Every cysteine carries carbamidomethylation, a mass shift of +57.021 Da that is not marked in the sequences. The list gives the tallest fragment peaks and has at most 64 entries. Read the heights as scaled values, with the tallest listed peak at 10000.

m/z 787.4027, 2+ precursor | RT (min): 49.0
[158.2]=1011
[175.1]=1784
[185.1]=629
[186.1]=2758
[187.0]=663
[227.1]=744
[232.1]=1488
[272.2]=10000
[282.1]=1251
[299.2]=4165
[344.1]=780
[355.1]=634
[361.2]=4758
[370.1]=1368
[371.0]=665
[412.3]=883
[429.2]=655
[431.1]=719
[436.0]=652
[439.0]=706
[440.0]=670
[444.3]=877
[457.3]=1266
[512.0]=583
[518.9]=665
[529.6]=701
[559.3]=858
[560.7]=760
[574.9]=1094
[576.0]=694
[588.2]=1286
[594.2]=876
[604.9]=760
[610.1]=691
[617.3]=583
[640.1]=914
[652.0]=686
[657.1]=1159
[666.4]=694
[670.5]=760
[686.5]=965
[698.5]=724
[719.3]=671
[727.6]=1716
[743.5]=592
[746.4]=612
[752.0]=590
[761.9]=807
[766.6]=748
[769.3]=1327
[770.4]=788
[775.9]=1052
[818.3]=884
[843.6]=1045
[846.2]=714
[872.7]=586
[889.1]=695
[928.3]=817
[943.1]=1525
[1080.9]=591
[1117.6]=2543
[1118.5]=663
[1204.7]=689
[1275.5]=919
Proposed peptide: NALASPATQYVADPR
Posterior probability: 0.90
Mods: none; Chemical formula: C68H108N20O23; Calculated mass: 1572.7896 Da; Precursor error: +0.8 ppm; Intensity explained: 40%; Bonds covered: 6 of 14; Order taken from the database: N1-A2, P6-D13
Fragment matches: 175.1 y1, 272.2 y2, 1117.6 y10, 559.3 y10²⁺, 1204.7 y11, 1275.5 y12, 186.1 b2, 299.2 b3, 457.3 b5, 282.1 b3-NH3, 429.2 a5, 158.2 a2 or y1-NH3, 370.1 b4 or y3-NH3, 1118.5 y10 M+1

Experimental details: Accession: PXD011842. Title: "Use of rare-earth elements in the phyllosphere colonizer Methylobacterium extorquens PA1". In terms of species, the sample is from Methylorubrum extorquens PA1. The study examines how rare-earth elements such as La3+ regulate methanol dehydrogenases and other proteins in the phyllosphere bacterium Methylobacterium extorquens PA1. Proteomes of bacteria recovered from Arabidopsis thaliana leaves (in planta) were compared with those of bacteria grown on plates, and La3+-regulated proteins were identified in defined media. Experimental condition: strain: PA1; material: bacterial cells. Proteolysis: trypsin. The instrument was Orbitrap Fusion, and the fragmentation method was HCD. Expect fragment mass errors of up to 0.5 m/z.